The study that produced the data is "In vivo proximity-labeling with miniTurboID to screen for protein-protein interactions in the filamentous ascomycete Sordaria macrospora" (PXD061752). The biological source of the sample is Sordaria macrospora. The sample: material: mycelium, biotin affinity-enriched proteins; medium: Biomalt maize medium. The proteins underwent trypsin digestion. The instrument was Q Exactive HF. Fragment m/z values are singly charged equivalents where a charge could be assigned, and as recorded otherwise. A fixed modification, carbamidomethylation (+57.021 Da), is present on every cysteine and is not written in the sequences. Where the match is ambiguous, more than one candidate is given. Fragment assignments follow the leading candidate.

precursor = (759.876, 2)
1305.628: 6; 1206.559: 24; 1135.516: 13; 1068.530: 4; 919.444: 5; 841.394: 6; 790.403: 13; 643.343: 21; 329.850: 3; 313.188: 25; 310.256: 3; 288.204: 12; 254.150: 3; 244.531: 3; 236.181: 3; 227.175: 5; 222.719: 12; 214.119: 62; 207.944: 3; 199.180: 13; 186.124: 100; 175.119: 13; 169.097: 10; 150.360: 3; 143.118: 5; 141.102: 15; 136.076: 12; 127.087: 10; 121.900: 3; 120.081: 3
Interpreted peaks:
y1 +R	175.119
y2 +L	288.204
y5 +PEE	643.343
y6 +F	790.403
y7 +E	919.444
y9 +SE	1135.516
y10 +A	1206.559
y11 +V	1305.628
b2 +NV	214.119
b3 +V	313.188
a2	186.124
immonium F	120.081
Candidates, best first:
  NVVASEEFPEELR: near certain
Chemical formula: C66H103N17O24
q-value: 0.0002
Protein match: Uncharacterized protein (SMACR_06302, A0A8S8ZA79)
Species: Sordaria macrospora
Observed mass: 1517.737 Da
Order taken from the database: N1-V2, S5-E6, P9-E11